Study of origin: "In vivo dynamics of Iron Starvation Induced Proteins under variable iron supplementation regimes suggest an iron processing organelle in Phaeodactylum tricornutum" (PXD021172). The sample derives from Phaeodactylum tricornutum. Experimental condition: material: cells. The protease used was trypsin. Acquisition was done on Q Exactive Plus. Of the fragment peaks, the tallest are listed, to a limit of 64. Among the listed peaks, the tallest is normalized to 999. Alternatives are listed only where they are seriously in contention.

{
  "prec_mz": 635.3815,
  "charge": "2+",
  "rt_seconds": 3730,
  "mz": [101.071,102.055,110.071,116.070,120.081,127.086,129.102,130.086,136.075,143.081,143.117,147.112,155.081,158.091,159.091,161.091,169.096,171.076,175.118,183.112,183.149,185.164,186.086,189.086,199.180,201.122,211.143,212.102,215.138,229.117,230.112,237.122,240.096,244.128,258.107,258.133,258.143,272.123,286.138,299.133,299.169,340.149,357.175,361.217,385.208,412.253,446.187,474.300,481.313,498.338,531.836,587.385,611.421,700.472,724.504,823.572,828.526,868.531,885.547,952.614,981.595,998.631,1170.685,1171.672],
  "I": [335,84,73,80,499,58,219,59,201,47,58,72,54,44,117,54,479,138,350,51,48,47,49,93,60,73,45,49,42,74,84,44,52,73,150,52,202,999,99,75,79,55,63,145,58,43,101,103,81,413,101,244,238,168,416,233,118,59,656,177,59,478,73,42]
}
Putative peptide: VD[Carbamidomethyl]IGQILISVR - 65%; alternatively [Carbamidomethyl]-VDIGQILISVR - 25%
The fragments leave the site open.
Source protein: 60S ribosomal protein L10 (PTTT1_LOCUS41520, A0A8J9TUZ2) | Protein positions: 129-139 | Measured neutral mass: 1268.748 Da
Identified fragments under the best match:
  175.12 y_1
  361.22 y_3
  474.30 y_4
  587.39 y_5
  700.47 y_6
  828.53 y_7
  885.55 y_8
  998.63 y_9
  1170.69 y_10
  272.12 b_2
  385.21 b_3
  158.09 y_1-17
  244.13 a_2
  299.17 IGQ internal
  412.25 IGQI internal
  101.07 Imm-Q